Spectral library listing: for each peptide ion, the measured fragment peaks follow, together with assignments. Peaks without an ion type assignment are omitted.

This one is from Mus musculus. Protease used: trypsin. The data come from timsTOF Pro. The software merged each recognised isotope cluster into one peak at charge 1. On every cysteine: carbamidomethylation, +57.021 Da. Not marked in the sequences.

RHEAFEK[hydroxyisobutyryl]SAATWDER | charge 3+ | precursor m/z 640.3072
605.268	33	y(4)
706.316	74	y(5)
770.360	37	b(6)
777.354	91	y(6)
848.391	48	y(7)
935.424	72	y(8)
984.492	78	b(7)
1053.515	34	b(8)-H2O
1071.524	63	b(8)
1124.550	49	b(9)-H2O
1142.562	72	b(9)
1149.554	18	y(9)
1213.595	72	b(10)
1314.646	44	b(11)
1615.750	16	b(13)
1918.908	999	p
Match confidence: very likely

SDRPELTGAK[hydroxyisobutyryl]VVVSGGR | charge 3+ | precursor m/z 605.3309
289.162	82	y(3)
337.203	22	y(7)++
343.198	12	internal GAK[hydroxyisobutyryl]
376.194	163	y(4)
475.262	298	y(5)
479.788	23	y(9)++
574.331	853	y(6)
673.399	674	y(7)
698.348	54	b(6)
799.395	82	b(7)
856.417	79	b(8)
887.531	186	y(8)
927.454	239	b(9)
1015.586	45	y(10)
1113.593	70	a(10)
1116.637	27	y(11)
1123.576	85	b(10)-H2O
1141.586	886	b(10)
1222.645	96	b(11)-H2O
1240.655	999	b(11)
1311.723	45	a(12)
1339.724	511	b(12)
1438.791	206	b(13)
1507.814	31	b(14)-H2O
1525.823	137	b(14)
1564.828	15	b(15)-H2O
1813.979	502	p
Match confidence: very likely